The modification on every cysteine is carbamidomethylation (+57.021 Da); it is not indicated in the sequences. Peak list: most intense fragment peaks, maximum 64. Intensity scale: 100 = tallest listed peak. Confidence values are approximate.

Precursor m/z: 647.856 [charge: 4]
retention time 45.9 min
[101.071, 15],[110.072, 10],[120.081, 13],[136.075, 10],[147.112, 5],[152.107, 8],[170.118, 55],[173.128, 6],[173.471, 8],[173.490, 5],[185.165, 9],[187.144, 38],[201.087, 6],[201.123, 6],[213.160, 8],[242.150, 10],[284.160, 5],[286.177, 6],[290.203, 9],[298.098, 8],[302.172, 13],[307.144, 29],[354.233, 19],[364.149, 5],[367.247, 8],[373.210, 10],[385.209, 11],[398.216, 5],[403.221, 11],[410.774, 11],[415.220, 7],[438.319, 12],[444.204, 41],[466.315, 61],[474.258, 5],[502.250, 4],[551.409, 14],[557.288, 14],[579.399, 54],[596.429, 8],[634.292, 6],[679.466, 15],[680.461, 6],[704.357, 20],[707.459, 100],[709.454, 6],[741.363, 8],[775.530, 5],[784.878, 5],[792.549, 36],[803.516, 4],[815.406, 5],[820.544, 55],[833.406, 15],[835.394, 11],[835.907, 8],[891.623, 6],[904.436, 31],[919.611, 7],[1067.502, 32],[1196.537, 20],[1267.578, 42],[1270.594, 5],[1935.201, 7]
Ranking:
1) RPLVLQLVTSK[hydroxyisobutyryl]AEYAEFLHCK, probability 90%
Formula: C118H190N30O33S; Monoisotopic mass: 2587.3832 Da; Taxon: Mus musculus; Stretches of unproven order: R1-L3
Labelled peaks: 101.071: Q immonium, 110.072: H immonium, 120.081: F immonium, 136.075: Y immonium, 147.112: y1, 173.128: int. VT-CO, 185.165: int. LV-CO, 201.087: int. AE, 201.123: int. VT, 213.160: int. LV, 242.150: int. LQ, 284.160: int. SK[hydroxyisobutyryl]-H2O, 286.177: int. K[hydroxyisobutyryl]A, 290.203: b5++, 298.098: int. HC, 302.172: int. SK[hydroxyisobutyryl], 307.144: y2, 354.233: b6++, 364.149: int. AEY, 367.247: b3, 373.210: int. SK[hydroxyisobutyryl]A, 385.209: int. TSK[hydroxyisobutyryl]-H2O, 403.221: int. TSK[hydroxyisobutyryl], 410.774: b7++, 415.220: int. K[hydroxyisobutyryl]AE, 438.319: a4, 444.204: y3, 466.315: b4, 474.258: int. TSK[hydroxyisobutyryl]A, 502.250: int. SK[hydroxyisobutyryl]AE, 557.288: y4, 579.399: b5, 634.292: y10++, 679.466: a6, 704.357: y5, 707.459: b6, 741.363: y11++, 784.878: y12++, 792.549: a7, 803.516: b7-NH3, 820.544: b7, 833.406: y6, 835.394: y13++, 904.436: y7, 919.611: b8, 1067.502: y8, 1196.537: y9, 1267.578: y10

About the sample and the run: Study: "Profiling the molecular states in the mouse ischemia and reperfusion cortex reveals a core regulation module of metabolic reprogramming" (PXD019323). Sample source (organism): Mus musculus. enzyme=trypsin. Measured on Q Exactive Plus (HCD).